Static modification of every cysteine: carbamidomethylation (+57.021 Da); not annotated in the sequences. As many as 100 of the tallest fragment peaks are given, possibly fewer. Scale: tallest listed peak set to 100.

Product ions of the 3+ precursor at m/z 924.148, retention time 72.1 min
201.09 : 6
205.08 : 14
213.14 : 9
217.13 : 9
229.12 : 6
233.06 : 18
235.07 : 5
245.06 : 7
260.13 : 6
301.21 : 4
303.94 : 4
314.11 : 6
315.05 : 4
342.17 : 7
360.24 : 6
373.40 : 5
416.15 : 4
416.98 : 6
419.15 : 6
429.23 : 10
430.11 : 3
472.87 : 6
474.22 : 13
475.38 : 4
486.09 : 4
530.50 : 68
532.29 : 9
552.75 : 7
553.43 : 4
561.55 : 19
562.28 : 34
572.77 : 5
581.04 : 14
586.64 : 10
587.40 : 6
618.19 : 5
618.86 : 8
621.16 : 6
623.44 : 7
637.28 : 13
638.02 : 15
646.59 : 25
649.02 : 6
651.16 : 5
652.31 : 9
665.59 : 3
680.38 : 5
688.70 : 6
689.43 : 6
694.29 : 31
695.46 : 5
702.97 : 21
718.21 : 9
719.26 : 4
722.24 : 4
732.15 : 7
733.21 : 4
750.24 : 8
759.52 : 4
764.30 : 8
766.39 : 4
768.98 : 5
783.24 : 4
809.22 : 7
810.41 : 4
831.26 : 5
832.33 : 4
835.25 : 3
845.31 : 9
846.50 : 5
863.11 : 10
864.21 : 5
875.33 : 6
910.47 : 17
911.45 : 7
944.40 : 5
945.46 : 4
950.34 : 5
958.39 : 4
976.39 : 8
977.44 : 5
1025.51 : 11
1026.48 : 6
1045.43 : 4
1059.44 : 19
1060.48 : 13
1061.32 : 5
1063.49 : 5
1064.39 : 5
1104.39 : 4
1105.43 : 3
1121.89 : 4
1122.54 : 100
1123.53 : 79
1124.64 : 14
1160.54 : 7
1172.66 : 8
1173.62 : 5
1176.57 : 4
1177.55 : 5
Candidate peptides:
1) MTPSPHLWILDIMLPDTDGYTLIK (confidence 0.99)
Calculated mass: 2769.4121 Da
Intensity explained: 44%
Backbone bonds with an ion: 14 of 23
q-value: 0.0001
Organism: Bacillus subtilis
Residues whose order the peaks leave open: M1-T2, P3-L7, M13-L14, T17-D18, T21-L22, I23-K24
What each peak is: y10 1122.54, y10 M+1 1123.53, y10²⁺ 562.28, y6 694.29, b11²⁺ 646.59, b12²⁺ 702.97, b2 233.06, y8 910.47, a2 205.08, y5 637.28, y4 474.22, y9 1025.51, b9²⁺ 532.29, b7 764.30, y8 M+1 911.45, y9 M+1 1026.48, y2 260.13, b8 950.34, b9 1063.49, y6 M+1 695.46, b10 1176.57, y4 M+1 475.38

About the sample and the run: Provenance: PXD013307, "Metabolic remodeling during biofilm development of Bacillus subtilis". The sample under study is from Bacillus subtilis subsp. subtilis NCIB 3610 = ATCC 6051 = DSM 10. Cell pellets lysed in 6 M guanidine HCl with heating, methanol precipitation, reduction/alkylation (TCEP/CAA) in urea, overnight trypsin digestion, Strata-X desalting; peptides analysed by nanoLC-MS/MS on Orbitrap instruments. The sample: strain: NCIB 3610; material: pellicle biofilm cells; time: 32 h. The protease here was trypsin. Fragmentation = HCD. Expect fragment mass errors of up to 0.5 m/z.